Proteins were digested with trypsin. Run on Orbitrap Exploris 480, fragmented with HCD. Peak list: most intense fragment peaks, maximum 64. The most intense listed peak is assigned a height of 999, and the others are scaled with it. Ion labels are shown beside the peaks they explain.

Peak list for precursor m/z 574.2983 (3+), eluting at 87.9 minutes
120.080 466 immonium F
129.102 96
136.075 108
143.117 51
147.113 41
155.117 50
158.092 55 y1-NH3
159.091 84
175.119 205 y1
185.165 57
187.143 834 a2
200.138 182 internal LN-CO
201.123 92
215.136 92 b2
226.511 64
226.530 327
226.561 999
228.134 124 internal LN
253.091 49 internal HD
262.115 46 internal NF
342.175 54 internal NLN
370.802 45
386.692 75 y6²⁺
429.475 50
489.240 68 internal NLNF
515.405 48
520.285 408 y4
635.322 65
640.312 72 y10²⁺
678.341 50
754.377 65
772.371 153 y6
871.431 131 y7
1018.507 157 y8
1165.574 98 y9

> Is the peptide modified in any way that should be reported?
No, none.

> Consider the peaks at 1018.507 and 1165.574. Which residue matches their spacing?
The spacing comes out at 147.067. That corresponds to phenylalanine (F), residue mass 147.068.

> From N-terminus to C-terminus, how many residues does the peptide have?
The peptide is 14 residues long.

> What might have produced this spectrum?
TLNLNFFVHDPFTR
Assignment confidence: secure

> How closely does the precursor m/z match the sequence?
Referenced to the computed m/z of 574.2984, the error is -0.1 ppm.

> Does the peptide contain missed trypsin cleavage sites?
Missed cleavages: none.

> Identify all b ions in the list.
b2.